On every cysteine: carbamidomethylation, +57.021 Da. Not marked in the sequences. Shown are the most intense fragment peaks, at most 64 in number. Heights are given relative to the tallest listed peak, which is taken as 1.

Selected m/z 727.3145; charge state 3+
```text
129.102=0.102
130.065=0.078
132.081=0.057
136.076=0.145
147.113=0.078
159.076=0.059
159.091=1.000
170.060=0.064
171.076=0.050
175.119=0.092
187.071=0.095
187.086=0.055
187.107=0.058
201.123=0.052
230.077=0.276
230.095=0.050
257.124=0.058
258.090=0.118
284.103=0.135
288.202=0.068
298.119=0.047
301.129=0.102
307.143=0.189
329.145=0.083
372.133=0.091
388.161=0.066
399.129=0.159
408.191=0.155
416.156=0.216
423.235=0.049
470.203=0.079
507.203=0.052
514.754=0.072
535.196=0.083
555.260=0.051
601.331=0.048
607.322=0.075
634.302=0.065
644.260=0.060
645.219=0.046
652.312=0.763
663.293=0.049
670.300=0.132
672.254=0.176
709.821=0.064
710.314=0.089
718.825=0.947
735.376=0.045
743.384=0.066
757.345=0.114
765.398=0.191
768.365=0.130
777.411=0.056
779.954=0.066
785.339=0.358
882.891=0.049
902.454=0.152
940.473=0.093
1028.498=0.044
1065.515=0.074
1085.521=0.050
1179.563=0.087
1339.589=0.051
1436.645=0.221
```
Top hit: (+43.01)-GEWNDVPCNYHLPFTCK
Conf.: fairly confident
Modifications: carbamylation on the N-terminus | Calculated mass: 2178.9251 Da | Intensity explained: 74% | Backbone bonds with an ion: 14 of 16 | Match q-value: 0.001 | Protein match: Aggrecan core protein (ACAN, P16112) | Taxon: Homo sapiens | Observed mass: 2178.922 Da | Order not fixed by the main ion series: G1-E2, N4-D5
Ion assignments:
y1+	147.11
y2+	307.14
y3+	408.19
y4+	555.26
y5+	652.31
y6+	765.40
y7+	902.45
y8+	1065.52
y9+	1179.56
y10+	1339.59
y10++	670.30
y11+	1436.65
y11++	718.83
y12++	768.37
y14++	882.89
b2+	230.08
b3+	416.16
y1-H2O+	129.10
y5-H2O+	634.30
y11-H2O++	709.82
y11-NH3++	710.31
a3+	388.16
internal PC-CO	230.10
internal PC	258.09
internal WN	301.13
internal NDV	329.15
internal PCN	372.13
internal PCNY	535.20
internal PCNYH	672.25
internal PCNYHL	785.34
imm Y	136.08
imm W	159.09

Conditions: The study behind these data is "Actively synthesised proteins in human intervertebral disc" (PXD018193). Species sampled: Homo sapiens. Sample conditions: material: annulus fibrosus; treatment: ex vivo explant culture with heavy arginine and lysine in hypoxia (1% oxygen); time: 7 days; medium: arginine- and lysine-free alpha-MEM with 10% dialysed FBS, Arg6 and Lys4. The protease used was trypsin. Note that the data were acquired on Orbitrap Fusion Lumos with HCD fragmentation.